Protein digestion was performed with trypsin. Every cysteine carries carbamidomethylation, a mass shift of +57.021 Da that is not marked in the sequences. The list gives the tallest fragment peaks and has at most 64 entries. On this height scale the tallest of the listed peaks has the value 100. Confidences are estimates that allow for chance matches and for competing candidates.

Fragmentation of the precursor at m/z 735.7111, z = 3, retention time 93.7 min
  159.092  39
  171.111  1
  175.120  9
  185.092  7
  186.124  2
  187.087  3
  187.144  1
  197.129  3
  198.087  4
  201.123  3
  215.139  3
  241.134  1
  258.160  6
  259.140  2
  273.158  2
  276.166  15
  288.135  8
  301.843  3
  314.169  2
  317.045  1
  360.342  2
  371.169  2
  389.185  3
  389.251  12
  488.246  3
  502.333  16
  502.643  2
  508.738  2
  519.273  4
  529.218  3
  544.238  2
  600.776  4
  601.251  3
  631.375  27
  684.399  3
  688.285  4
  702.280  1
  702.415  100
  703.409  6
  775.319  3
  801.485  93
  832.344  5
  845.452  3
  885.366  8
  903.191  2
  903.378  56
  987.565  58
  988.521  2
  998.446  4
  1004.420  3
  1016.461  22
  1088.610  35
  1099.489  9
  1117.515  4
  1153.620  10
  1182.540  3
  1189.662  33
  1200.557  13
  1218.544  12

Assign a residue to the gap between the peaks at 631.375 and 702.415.
The gap equals 71.040 and corresponds to alanine (A), which has a residue mass of 71.037.

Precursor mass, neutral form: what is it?
By the relation M = (m/z − 1.00728) × 3, M is 2204.111 Da.

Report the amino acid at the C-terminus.
R = arginine.

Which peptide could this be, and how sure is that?
GSASGKN(+0.98)GDGAITTWVAELLTR
Confidence: fairly confident, 95%

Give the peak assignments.
159.092: immonium W
171.111: internal VA
175.120: y1
186.124: y3-H2O++
187.144: internal IT-CO
197.129: internal IT-H2O
198.087: b3-H2O
215.139: internal IT
258.160: y2-H2O
259.140: y2-NH3
273.158: internal SGK
276.166: y2
288.135: internal TW
314.169: internal AEL
371.169: internal TTW-H2O
389.185: internal TTW
389.251: y3
488.246: b6
502.333: y4
508.738: b12++
600.776: b14-H2O++
631.375: y5
684.399: y6-H2O
702.415: y6
775.319: b9
801.485: y7
832.344: b10
885.366: b11-H2O
903.378: b11
987.565: y8
998.446: b12-H2O
1016.461: b12
1088.610: y9
1099.489: b13-H2O
1117.515: b13
1189.662: y10
1200.557: b14-H2O
1218.544: b14

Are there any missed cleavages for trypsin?
1: after K6.